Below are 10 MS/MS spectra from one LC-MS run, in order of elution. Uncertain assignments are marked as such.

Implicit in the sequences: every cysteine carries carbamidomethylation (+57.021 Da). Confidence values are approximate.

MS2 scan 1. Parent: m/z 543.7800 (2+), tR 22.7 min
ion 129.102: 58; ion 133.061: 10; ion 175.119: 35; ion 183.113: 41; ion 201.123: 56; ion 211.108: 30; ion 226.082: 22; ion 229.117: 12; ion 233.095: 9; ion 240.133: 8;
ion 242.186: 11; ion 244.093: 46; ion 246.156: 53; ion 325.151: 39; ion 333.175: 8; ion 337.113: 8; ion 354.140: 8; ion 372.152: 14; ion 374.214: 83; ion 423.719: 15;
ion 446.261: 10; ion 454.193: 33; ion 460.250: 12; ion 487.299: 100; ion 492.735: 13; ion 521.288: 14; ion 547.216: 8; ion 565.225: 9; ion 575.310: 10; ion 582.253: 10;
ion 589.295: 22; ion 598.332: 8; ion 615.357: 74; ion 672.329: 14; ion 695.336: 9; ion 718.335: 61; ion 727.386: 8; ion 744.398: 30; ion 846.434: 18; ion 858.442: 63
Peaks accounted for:
- 487.299: y4
- 374.214: y3
- 615.357: y5
- 858.442: y7
- 201.123: a2
- 246.156: y2
- 244.093: int(NE)
- 325.151: b3-H2O
- 175.119: y1
- 454.193: b4-H2O
- 744.398: y6
- 211.108: b2-H2O
- 226.082: int(NE-H2O)
- 372.152: int(NEQ)
- 229.117: b2
- 582.253: b5-H2O
- 695.336: b6-H2O
- 598.332: y5-NH3
- 354.140: int(NEQ-H2O)
Rank 1: EVNEQLQAR, probability 0.99
Chemical formula: C44H75N15O17 | Precursor error: -1.0 ppm | Measured neutral mass: 1085.545 Da

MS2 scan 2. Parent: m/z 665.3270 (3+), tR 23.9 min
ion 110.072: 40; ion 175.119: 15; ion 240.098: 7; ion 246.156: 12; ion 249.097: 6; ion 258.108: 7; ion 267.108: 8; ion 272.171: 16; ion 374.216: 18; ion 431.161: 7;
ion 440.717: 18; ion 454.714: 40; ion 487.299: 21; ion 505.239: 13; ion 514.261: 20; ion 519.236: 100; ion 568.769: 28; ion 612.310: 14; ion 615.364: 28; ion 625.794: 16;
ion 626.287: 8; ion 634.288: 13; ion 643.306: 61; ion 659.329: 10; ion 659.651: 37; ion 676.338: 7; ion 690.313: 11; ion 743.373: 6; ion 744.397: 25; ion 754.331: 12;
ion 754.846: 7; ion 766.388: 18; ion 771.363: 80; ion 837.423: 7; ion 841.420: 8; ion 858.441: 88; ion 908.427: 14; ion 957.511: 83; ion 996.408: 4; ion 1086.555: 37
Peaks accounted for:
- 519.236: b8++
- 858.441: y7
- 957.511: y8
- 771.363: b6
- 643.306: b5
- 454.714: b7++
- 110.072: immonium H
- 659.651: p-NH3+++
- 1086.555: y9
- 615.364: y5
- 568.769: b9++
- 744.397: y6
- 487.299: y4
- 514.261: b4
- 374.216: y3
- 625.794: b10++
- 175.119: y1
- 612.310: y10++
- 908.427: b7
- 246.156: y2
- 690.313: b11++
- 659.329: p-H2O+++
- 267.108: int(HE)
- 841.420: y7-NH3
- 676.338: y11++
- 258.108: int(EQ)
- 240.098: int(EQ-H2O)
- 743.373: a6
- 249.097: int(HE-H2O)
Rank 1: REVEEQHEVNEQLQAR, probability 0.99
Chemical formula: C81H132N28O31 | Precursor error: -1.1 ppm | Measured neutral mass: 1992.959 Da

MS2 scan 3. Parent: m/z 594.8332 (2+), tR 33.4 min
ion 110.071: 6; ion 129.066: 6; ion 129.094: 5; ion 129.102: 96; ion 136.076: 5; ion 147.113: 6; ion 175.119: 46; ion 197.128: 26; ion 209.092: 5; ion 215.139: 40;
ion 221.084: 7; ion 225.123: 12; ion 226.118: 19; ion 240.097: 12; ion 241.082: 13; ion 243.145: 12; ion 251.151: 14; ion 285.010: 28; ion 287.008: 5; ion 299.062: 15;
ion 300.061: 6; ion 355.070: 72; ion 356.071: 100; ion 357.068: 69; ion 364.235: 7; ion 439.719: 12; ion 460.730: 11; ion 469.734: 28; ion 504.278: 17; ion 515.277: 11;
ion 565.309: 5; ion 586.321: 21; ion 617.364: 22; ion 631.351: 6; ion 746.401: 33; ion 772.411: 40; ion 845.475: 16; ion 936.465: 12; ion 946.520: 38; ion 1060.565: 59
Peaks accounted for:
- 1060.565: y9
- 175.119: y1
- 946.520: y8
- 746.401: y6
- 617.364: y5
- 586.321: p-NH3++
- 226.118: b2-NH3
- 504.278: y4
- 845.475: y7
- 243.145: b2
Rank 1: KNTVELLTDR, probability 0.99
Chemical formula: C50H89N15O18 | Precursor error: +0.7 ppm | Measured neutral mass: 1187.652 Da

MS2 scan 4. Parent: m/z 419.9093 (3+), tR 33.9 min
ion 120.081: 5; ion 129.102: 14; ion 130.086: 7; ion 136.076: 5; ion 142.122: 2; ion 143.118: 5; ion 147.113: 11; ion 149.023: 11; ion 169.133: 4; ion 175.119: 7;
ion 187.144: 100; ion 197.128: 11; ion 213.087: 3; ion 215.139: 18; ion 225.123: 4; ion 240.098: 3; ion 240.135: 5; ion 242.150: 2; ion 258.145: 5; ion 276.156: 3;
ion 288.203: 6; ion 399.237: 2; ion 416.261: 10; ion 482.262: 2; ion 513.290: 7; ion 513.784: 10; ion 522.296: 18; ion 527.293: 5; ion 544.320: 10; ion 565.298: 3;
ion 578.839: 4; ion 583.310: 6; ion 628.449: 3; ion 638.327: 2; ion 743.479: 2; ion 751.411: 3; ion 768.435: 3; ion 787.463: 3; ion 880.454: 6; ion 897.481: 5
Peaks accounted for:
- 187.144: a2
- 215.139: b2
- 522.296: y8++
- 197.128: b2-H2O
- 513.784: y8-NH3++
- 513.290: y8-H2O++
- 175.119: y1
- 288.203: y2
- 242.150: int(IQ)
Rank 1: ITQEEIQKLR, probability 0.50
Measured neutral mass: 1256.706 Da

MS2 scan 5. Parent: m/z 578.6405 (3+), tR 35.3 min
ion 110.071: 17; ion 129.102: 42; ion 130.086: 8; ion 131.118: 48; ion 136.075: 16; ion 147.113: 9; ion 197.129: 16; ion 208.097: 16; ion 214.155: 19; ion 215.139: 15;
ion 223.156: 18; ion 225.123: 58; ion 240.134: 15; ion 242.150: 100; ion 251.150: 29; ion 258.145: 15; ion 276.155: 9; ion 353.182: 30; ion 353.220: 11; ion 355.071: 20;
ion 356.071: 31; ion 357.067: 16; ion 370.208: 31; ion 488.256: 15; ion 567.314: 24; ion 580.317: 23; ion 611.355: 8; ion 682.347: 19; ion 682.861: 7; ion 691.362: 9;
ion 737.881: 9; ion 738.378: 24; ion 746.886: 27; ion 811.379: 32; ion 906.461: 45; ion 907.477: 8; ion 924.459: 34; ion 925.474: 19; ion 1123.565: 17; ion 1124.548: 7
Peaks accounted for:
- 242.150: b2
- 225.123: b2-NH3
- 906.461: y7-H2O
- 129.102: y1-H2O
- 924.459: y7
- 811.379: y6
- 370.208: b3
- 353.182: b3-NH3
- 746.886: y12++
- 567.314: y4
- 738.378: y12-NH3++
- 214.155: a2
- 682.347: y5
- 1123.565: y9
- 136.075: immonium Y
- 258.145: y2-H2O
- 147.113: y1
- 737.881: y12-H2O++
- 276.155: y2
- 611.355: b5
- 130.086: y1-NH3
- 682.861: y11++
Rank 1: LQQLQAQLEDYKEK, probability 0.99
Chemical formula: C76H124N20O26 | Precursor error: +0.1 ppm | Measured neutral mass: 1732.900 Da

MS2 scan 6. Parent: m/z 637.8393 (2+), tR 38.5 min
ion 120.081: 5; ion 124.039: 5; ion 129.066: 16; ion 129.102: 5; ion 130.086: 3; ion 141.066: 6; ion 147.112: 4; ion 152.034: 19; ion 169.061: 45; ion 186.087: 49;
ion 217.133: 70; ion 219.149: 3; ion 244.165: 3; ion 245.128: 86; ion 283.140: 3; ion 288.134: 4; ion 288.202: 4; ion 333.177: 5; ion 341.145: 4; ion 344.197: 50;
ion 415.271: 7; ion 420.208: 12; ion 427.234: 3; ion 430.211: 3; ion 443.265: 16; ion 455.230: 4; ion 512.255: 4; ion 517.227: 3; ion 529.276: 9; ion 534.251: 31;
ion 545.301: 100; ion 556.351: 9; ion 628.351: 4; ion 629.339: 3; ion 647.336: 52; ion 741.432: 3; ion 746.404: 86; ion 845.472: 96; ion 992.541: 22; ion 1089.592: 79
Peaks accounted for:
- 545.301: y10++
- 845.472: y8
- 746.404: y7
- 245.128: int(PF)
- 1089.592: y10
- 217.133: int(PF-CO)
- 647.336: y6
- 344.197: int(PFV)
- 186.087: b2
- 169.061: b2-NH3
- 534.251: y5
- 992.541: y9
- 443.265: int(PFVV)
- 420.208: y4
- 529.276: b5
- 556.351: int(PFVVL)
- 129.102: y1-H2O
- 120.081: immonium F
- 333.177: y3
- 147.112: y1
- 512.255: b5-NH3
- 628.351: b6
- 130.086: y1-NH3
- 430.211: b4
- 517.227: y5-NH3
- 283.140: b3
- 741.432: b7
Rank 1: GQPFVVLNSGEK, probability 0.99
Chemical formula: C57H91N15O18 | Precursor error: -2.0 ppm | Measured neutral mass: 1273.664 Da

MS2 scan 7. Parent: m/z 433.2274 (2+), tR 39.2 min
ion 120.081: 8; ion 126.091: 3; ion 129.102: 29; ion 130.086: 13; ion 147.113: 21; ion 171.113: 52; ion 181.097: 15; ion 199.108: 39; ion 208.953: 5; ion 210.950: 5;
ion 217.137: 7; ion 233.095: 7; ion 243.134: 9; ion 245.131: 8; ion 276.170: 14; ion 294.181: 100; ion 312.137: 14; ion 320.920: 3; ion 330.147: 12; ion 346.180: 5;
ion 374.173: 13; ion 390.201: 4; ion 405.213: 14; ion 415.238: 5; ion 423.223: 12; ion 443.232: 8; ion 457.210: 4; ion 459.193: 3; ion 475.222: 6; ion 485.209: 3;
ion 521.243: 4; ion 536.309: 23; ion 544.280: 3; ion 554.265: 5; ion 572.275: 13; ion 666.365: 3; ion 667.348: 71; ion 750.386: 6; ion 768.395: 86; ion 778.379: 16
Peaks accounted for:
- 294.181: y2
- 768.395: y6
- 667.348: y5
- 171.113: a2
- 199.108: b2
- 129.102: y1-H2O
- 536.309: y4
- 147.113: y1
- 181.097: b2-H2O
- 405.213: y3-H2O
- 312.137: b3-H2O
- 276.170: y2-H2O
- 572.275: b5
- 374.173: int(MLQ[Deamidated])
- 130.086: y1-NH3
- 330.147: b3
- 423.223: y3
- 243.134: int(LQ[Deamidated])
- 443.232: b4
- 245.131: int(ML)
- 120.081: immonium F
- 233.095: int(TM)
- 217.137: int(ML-CO)
- 750.386: y6-H2O
- 475.222: int(TMLQ[Deamidated])
- 415.238: a4
- 346.180: int(TML)
- 554.265: b5-H2O
- 390.201: int(LQ[Deamidated]F)
- 521.243: int(MLQ[Deamidated]F)
- 544.280: a5
Rank 1: PTMLQ[Deamidated]FK, probability 0.99
Chemical formula: C40H64N8O11S | Precursor error: -1.5 ppm | Measured neutral mass: 864.440 Da

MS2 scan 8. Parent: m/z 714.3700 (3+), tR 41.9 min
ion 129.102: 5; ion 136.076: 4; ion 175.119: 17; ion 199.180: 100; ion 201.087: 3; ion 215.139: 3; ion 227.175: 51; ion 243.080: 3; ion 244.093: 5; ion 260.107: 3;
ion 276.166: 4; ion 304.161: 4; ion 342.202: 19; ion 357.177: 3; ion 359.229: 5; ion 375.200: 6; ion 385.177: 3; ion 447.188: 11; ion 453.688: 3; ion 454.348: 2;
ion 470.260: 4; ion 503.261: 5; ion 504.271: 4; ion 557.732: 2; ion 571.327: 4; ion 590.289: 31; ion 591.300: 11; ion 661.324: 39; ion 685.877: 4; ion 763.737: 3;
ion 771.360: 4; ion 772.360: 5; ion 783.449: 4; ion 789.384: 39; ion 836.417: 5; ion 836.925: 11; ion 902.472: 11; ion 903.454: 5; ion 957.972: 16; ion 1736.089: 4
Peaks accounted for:
- 789.384: y7
- 661.324: y6
- 590.289: y5
- 175.119: y1
- 902.472: y8
- 375.200: y3
- 244.093: b2
- 772.360: y7-NH3
- 503.261: y4
- 771.360: b6
- 685.877: y12++
- 304.161: y2
Rank 1: QDEIQ[Deamidated]RLRQALQASQAER, probability 0.80; or QDEIQRLRQALQASQAER via the M+1 peak, probability 0.05
Measured neutral mass: 2140.088 Da

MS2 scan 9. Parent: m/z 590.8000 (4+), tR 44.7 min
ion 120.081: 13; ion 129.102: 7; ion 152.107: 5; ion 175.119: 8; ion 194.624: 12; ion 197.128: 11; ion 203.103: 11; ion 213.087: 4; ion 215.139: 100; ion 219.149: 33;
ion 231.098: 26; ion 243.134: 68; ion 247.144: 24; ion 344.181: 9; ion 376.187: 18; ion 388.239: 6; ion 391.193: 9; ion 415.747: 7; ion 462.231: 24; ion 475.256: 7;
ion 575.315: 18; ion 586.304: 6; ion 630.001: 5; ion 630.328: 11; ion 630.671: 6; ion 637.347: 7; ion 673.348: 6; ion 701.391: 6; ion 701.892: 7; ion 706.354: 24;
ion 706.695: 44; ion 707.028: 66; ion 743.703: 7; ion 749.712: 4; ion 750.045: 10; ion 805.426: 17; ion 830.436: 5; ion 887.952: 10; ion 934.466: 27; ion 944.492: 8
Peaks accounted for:
- 215.139: a2
- 243.134: b2
- 707.028: y18+++ iso1
- 706.695: y18+++
- 231.098: int(ET)
- 203.103: int(ET-CO)
- 887.952: y15++
- 750.045: y19+++ iso1
- 344.181: b3
- 944.492: y16++
- 701.892: y12++ iso1
- 415.747: y7++
- 637.347: y11++
- 586.304: b5
- 388.239: y3
- 701.391: y12++
- 630.001: y16+++
- 830.436: y14++
- 213.087: int(ET-H2O)
- 749.712: y19+++
Rank 1: LETELDEEKNTVELLTDRVN, probability 0.90
Chemical formula: C99H166N26O40 | Precursor error: -1.9 ppm | Measured neutral mass: 2359.171 Da

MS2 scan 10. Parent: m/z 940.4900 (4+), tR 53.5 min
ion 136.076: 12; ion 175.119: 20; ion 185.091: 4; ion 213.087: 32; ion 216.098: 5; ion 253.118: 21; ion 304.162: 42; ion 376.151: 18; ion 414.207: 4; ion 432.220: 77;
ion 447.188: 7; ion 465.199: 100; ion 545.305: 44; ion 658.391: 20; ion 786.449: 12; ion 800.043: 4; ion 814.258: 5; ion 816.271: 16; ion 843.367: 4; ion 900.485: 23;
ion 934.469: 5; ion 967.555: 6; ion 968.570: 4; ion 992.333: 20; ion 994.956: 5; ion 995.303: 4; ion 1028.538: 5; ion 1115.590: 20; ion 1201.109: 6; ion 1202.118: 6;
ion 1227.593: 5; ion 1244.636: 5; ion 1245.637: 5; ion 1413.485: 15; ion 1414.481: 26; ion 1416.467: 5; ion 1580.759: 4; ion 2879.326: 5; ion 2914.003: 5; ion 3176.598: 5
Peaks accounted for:
- 432.220: y3
- 545.305: y4
- 304.162: y2
- 900.485: y7
- 175.119: y1
- 658.391: y5
- 1115.590: y9
- 786.449: y6
- 1245.637: y10 iso1
- 1244.636: y10
- 216.098: int(SQ)
- 1227.593: y10-NH3
- 185.091: int(PS)
- 414.207: y3-H2O
Rank 1: [Acetyl]-KDLKTRLASSEGFQKPSASLSQLESQNQLLQER, probability 0.90
Chemical formula: C160H268N48O56 | Precursor error: -7.7 ppm | Measured neutral mass: 3757.931 Da

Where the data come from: The specimen is from Homo sapiens. The fragments were produced by HCD.